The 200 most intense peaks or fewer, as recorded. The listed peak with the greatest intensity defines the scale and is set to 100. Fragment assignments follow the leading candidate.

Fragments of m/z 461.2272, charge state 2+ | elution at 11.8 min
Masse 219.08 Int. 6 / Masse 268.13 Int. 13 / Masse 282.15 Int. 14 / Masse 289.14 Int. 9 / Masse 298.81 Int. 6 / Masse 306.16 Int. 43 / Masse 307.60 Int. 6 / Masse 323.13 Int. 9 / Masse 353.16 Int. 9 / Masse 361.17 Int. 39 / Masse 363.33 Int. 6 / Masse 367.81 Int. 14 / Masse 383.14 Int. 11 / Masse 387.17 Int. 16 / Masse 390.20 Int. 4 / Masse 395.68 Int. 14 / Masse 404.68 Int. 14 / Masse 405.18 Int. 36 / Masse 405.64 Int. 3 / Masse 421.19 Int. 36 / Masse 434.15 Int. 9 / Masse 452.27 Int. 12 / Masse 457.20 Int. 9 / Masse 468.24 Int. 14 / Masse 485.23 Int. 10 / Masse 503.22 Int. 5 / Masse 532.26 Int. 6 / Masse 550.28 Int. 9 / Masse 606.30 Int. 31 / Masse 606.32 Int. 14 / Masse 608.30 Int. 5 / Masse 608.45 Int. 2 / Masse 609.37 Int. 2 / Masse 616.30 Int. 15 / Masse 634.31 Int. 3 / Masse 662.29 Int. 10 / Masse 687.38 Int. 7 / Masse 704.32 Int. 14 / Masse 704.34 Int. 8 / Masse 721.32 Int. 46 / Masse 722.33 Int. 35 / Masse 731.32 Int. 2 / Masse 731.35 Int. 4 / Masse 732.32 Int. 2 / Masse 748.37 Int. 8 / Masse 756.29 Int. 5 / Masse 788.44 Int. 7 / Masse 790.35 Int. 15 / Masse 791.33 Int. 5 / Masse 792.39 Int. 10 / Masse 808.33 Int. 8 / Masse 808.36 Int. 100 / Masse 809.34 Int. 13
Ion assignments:
306.16,y2
421.19,y3
606.30,y5
721.32,y6
361.17,y6(2+)
808.36,y7
404.68,y7(2+)
616.30,b6
289.14,y2-NH3
532.26,y4-NH3
790.35,y7-H2O
791.33,y7-NH3
395.68,y7-H2O(2+)
722.33,y6 isotope
Sequence: LSDGKDMR
Confidence: 99%
PTMs: none
Chemical formula: C36H64N12O14S
Calculated mass: 920.4386 Da
Precursor error: +1.4 ppm
Explained intensity: 54%
Cleavages seen: 5 of 7
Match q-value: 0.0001
Source protein: Vegetatible incompatibility protein HET-E-1 (CCNA_00326, A0A0H3C517)
Protein's organism: Caulobacter vibrioides
Neutral mass: 920.440 Da

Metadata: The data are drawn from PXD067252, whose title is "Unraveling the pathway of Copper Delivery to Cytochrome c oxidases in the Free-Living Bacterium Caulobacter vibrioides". The biological source of the sample is Caulobacter vibrioides NA1000. Experimental condition: strain: NA1000; material: whole cells. The protease used was trypsin. Tandem mass spectra were obtained on timsTOF Pro.